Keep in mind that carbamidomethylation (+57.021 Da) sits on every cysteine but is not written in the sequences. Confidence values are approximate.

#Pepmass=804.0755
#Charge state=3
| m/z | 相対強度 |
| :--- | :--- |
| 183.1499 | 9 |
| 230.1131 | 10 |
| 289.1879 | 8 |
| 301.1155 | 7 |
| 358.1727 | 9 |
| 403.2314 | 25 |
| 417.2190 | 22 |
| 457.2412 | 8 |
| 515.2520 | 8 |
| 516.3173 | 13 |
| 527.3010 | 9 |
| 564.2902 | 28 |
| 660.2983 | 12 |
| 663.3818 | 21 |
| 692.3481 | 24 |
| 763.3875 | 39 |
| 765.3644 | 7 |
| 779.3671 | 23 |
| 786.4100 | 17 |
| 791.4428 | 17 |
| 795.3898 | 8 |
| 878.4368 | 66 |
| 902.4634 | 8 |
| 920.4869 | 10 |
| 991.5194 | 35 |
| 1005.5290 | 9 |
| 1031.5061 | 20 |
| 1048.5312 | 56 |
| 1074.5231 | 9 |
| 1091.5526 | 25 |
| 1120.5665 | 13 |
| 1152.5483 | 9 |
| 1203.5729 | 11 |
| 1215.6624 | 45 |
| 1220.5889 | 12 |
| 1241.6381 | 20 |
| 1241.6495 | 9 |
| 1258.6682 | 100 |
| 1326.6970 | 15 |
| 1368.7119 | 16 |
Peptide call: STGSYSLVTQQPLGGK[Carbamyl]AQFGGQR (uncertain)
Interpreted peaks:
417.2190  y4
564.2902  y5
692.3481  y6
763.3875  y7
1048.5312  y10
1258.6682  y12
795.3898  b8
1152.5483  b11
1031.5061  y10-NH3
1241.6381  y12-NH3
230.1131  TQ internal
358.1727  TQQ internal
457.2412  VTQQ internal

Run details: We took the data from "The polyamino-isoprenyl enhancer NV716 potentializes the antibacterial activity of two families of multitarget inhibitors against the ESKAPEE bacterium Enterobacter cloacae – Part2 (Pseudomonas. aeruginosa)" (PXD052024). The sample was obtained from Pseudomonas aeruginosa BWHPSA046. Conditions of this sample: strain: PAO1; material: total cell lysate; extract: streptavidin enrichment of desthiobiotin-clicked proteins. Proteolysis: trypsin. Spectra were acquired on Q Exactive Plus. The software merged each recognised isotope cluster into one peak at charge 1.